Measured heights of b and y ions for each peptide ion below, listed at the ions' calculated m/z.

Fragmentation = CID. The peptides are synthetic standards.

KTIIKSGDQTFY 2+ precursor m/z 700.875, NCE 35
230.150	3	b2
329.150	22	y2
343.234	10	b3
422.250	2	b8++
430.197	3	y3
456.318	56	b4
473.219	6	y8++
536.803	10	b10++
558.256	16	y4
584.413	31	b5
610.338	100	b11++
636.827	8	y11++
671.445	6	b6
728.466	6	b7
730.304	7	y6
817.336	16	y7
843.493	41	b8
945.431	40	y8
971.552	21	b9
1058.515	25	y9
1072.600	28	b10
1171.599	25	y10
1219.668	3	b11
1272.647	54	y11

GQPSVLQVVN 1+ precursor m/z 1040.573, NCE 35
459.256	3	y4
572.340	4	y5
582.325	2	b6
710.383	9	b7
809.452	71	b8
855.493	46	y8
908.520	100	b9
983.552	2	y9

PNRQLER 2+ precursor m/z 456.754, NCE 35
175.119	59	y1
212.103	6	b2
248.635	2	b4++
304.162	7	y2
305.177	2	b5++
351.206	20	y5++
368.204	15	b3
369.698	10	b6++
408.228	15	y6++
417.246	12	y3
496.263	8	b4
545.304	28	y4
609.347	15	b5
701.405	2	y5
738.389	100	b6

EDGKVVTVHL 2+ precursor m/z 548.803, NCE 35
245.077	5	b2
269.161	26	y2
302.098	2	b3
368.229	6	y3
414.727	2	b8++
426.769	80	y8++
430.193	6	b4
469.277	43	y4
483.256	100	b9++
484.282	40	y9++
529.262	10	b5
568.345	21	y5
628.330	8	b6
667.414	24	y6
729.378	2	b7
795.509	1	y7
828.446	26	b8
852.530	4	y8
965.505	6	b9

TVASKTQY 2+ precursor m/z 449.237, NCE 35
182.081	3	y1
201.123	33	b2
272.160	4	b3
359.193	2	b4
398.714	1	y7++
411.187	1	y3
539.282	2	y4
626.314	7	y5
697.352	100	y6
716.394	5	b7

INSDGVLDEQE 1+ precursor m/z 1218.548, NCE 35
405.162	2	y3
520.189	3	y4
586.283	14	b6
633.273	36	y5
699.367	17	b7
732.341	9	y6
789.362	35	y7
814.394	43	b8
904.389	13	y8
943.437	48	b9
991.421	53	y9
1071.495	100	b10
1105.464	13	y10

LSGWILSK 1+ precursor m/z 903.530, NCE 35
347.229	36	y3
444.224	66	b4
460.313	33	y4
557.308	100	b5
646.392	10	y5
670.392	45	b6
703.414	38	y6
757.424	31	b7
790.446	16	y7

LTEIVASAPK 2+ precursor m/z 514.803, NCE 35
215.139	23	b2
244.166	13	y2
286.674	1	y6++
315.203	20	y3
344.182	13	b3
402.235	21	y4
407.737	6	y8++
457.266	24	b4
458.261	10	y9++
473.272	35	y5
556.334	14	b5
572.340	53	y6
627.371	12	b6
685.424	33	y7
714.403	8	b7
785.440	10	b8
814.467	100	y8
882.493	3	b9
915.515	7	y9

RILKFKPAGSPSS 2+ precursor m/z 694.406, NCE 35
290.135	19	y3
377.167	6	y4
383.277	4	b3
442.297	6	b7++
477.816	6	b8++
503.272	4	y10++
506.327	9	b9++
511.371	15	b4
549.843	75	b10++
559.814	4	y11++
598.369	26	b11++
602.278	70	y7
616.356	2	y12++
641.885	100	b12++
658.440	32	b5
730.373	21	y8
786.535	100	b6
877.441	9	y9
883.588	4	b7
954.625	17	b8
1005.536	6	y10
1011.646	17	b9
1098.678	25	b10
1118.620	2	y11
1231.704	6	y12

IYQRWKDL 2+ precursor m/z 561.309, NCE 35
247.129	8	y2
277.155	15	b2
359.206	2	y5++
375.224	7	y3
405.213	4	b3
423.235	11	y6++
438.248	25	b6++
495.761	100	b7++
504.767	79	y7++
717.404	13	y5
747.394	16	b5
845.463	40	y6
875.489	24	b6
990.516	2	b7
1008.526	8	y7

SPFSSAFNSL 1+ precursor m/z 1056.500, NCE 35
332.160	14	b3
333.177	3	y3
419.193	10	b4
480.245	5	y4
506.225	11	b5
551.282	4	y5
577.262	52	b6
638.314	12	y6
724.330	61	b7
725.346	25	y7
838.373	77	b8
872.415	35	y8
925.405	100	b9
969.468	6	y9